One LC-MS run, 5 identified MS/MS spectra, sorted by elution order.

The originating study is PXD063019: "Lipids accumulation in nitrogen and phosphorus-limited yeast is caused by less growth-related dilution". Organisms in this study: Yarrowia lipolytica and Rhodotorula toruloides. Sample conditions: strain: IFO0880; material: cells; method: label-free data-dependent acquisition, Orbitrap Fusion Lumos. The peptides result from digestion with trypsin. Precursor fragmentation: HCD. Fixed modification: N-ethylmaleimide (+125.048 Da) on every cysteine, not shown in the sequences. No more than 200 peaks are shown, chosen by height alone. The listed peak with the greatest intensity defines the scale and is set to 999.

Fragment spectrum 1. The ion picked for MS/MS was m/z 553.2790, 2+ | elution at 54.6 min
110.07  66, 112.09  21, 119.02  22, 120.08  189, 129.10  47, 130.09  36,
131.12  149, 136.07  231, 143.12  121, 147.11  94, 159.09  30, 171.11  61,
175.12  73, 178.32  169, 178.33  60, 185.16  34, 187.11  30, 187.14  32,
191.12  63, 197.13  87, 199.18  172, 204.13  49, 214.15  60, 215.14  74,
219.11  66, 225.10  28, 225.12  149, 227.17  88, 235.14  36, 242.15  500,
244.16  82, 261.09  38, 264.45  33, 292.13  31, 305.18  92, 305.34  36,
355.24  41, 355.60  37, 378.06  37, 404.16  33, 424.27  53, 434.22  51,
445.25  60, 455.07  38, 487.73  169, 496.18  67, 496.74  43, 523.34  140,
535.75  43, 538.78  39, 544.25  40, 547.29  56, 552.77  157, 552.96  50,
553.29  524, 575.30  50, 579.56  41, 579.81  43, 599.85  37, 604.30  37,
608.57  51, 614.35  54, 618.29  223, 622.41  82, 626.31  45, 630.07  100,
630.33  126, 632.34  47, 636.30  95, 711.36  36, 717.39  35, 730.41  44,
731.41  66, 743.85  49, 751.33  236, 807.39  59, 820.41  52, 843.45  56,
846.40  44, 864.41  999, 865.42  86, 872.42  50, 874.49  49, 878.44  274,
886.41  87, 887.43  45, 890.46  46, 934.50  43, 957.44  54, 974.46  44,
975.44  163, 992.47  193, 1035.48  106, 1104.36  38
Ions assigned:
  129.10 y1-18
  130.09 y1-17
  147.11 y1
  159.09 imm. W
  187.11 y2-17
  204.13 y2
  214.15 a2
  225.12 b2-17
  242.15 b2
  305.18 y3
  355.24 b3
  434.22 y4
  487.73 y8-18^2+
  496.74 y8^2+
  618.29 y5-18
  636.30 y5
  751.33 y6
  846.40 y7-18
  864.41 y7
  865.42 y7 13C
  974.46 y8-18
  975.44 y8-17
  992.47 y8
Interpretation: IQLDW(+15.99)ETGK - 0.90
Elemental formula: C49H76N12O17 | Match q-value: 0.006 | Precursor neutral mass: 1104.543 Da

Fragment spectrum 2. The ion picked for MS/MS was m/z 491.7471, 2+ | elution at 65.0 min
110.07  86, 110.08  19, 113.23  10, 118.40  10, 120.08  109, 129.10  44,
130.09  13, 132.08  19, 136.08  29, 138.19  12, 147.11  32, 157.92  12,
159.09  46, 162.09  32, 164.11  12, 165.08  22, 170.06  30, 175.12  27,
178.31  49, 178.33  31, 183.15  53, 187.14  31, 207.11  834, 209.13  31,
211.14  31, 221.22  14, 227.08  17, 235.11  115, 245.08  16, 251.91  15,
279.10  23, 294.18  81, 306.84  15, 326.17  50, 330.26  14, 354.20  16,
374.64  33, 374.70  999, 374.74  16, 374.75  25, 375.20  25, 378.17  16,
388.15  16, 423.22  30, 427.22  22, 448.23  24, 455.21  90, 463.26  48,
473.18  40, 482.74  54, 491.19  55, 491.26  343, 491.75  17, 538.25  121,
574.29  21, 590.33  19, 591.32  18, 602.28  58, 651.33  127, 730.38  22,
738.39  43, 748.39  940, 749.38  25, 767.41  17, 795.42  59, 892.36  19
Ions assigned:
  120.08 imm. F
  129.10 y1-18
  130.09 y1-17
  147.11 y1
  183.15 PL-28 internal
  207.11 a2
  211.14 PL internal
  235.11 b2
  245.08 DE internal
  294.18 y2
  326.17 y5^2+
  374.70 y6^2+
  375.20 y6^2+ 13C
  423.22 y3
  448.23 y7^2+
  455.21 PLDE internal
  482.74 parent-18^2+
  538.25 y4
  602.28 PLDEF internal
  651.33 y5
  730.38 y6-18
  748.39 y6
  749.38 y6 13C
Interpretation: SFPLDEFK - 0.98
Elemental formula: C47H67N9O14 | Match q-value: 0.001 | Precursor neutral mass: 981.480 Da

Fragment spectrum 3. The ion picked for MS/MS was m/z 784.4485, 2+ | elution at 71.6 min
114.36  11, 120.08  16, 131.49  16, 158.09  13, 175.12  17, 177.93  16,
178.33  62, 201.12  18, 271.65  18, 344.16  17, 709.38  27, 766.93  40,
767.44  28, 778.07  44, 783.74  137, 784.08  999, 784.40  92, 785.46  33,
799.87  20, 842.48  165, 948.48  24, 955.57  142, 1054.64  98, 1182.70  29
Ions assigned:
  158.09 y1-17
  175.12 y1
  344.16 NTQ internal
  709.38 b7-17
  842.48 y10
  955.57 y11
  1054.64 y12
  1182.70 y13
Interpretation: GLNTQVLGGGLGGVGLR - 0.90
Elemental formula: C67H118N22O21 | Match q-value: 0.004 | Precursor neutral mass: 1566.882 Da

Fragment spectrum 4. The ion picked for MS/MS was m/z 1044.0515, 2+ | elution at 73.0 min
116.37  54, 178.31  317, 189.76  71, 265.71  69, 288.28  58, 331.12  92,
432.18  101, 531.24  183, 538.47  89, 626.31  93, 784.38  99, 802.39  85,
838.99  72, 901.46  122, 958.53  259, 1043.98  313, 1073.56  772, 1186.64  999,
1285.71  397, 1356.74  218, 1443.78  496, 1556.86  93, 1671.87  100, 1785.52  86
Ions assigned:
  331.12 NTD internal
  531.24 b5
  626.31 b6-18
  784.38 b8-18
  802.39 b8
  901.46 b9
  958.53 y9
  1073.56 y10
  1186.64 y11
  1285.71 y12
  1356.74 y13
  1443.78 y14
  1556.86 y15
  1671.87 y16
Interpretation: VTNTDISAVIN(+0.98)SAEVQAVVR - 0.90
Elemental formula: C88H151N25O33 | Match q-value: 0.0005 | Precursor neutral mass: 2086.088 Da

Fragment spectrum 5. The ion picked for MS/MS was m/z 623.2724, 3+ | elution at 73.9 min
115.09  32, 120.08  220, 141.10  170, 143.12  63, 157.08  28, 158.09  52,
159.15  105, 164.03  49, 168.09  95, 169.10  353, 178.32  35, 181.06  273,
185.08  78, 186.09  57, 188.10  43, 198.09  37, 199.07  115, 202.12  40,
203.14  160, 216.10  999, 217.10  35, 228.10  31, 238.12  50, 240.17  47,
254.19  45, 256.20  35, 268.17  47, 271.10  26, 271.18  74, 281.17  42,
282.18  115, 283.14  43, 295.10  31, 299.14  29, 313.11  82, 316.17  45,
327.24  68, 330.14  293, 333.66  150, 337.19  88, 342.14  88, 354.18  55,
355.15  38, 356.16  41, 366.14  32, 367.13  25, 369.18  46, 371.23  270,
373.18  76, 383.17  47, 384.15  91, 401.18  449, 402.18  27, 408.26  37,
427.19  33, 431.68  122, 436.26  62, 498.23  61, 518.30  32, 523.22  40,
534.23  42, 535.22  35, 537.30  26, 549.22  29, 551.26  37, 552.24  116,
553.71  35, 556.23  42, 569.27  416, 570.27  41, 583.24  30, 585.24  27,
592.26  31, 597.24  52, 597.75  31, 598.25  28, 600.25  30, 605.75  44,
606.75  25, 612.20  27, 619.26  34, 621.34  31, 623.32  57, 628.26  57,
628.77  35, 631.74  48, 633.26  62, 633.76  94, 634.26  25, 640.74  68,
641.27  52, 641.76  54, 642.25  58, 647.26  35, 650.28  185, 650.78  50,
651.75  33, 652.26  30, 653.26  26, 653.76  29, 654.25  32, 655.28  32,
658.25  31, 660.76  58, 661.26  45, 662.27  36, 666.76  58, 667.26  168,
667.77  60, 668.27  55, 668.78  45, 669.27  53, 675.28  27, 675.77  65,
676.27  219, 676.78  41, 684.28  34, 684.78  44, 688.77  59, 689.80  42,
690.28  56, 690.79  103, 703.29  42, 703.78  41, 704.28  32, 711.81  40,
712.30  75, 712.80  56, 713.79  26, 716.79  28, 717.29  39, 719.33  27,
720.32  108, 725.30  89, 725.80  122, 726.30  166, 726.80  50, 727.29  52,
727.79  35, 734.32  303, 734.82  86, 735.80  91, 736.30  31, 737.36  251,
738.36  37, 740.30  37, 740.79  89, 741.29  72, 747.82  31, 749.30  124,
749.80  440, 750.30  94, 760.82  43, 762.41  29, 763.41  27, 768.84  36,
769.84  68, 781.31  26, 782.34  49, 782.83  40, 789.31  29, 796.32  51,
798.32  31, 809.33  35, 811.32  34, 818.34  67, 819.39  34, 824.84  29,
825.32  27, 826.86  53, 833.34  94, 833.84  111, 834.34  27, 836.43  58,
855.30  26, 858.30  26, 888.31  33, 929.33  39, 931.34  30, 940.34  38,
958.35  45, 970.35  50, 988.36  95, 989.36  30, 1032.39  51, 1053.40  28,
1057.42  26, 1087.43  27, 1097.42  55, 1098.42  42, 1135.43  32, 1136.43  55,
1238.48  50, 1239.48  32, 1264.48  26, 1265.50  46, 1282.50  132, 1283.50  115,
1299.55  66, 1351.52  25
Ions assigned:
  120.08 imm. F
  188.10 a2
  198.09 b2-18
  199.07 b2-17
  203.14 y2
  216.10 b2
  217.10 b2 13C
  268.17 PAV internal
  282.18 PAL internal
  283.14 NAP internal
  313.11 b3-17
  316.17 AFP internal
  330.14 b3
  337.19 APAP internal
  354.18 NAPA internal
  371.23 y4
  373.18 a4
  383.17 b4-18
  384.15 b4-17
  401.18 b4
  402.18 b4 13C
  436.26 PAPAV internal
  498.23 b5
  518.30 y5
  537.30 PAPAVT internal
  551.26 b6-18
  552.24 b6-17
  569.27 b6
  570.27 b6 13C
  720.32 b8-17
  737.36 b8
  738.36 b8 13C
  819.39 b9-17
  836.43 b9
  931.34 y9
  1032.39 y10
  1299.55 y13
Interpretation: SQNAPAPAVTDSSAFPALA, carrying an iron(III) ion in place of three protons (+52.911 Da) at an undetermined site - 0.90
Precursor neutral mass: 1866.795 Da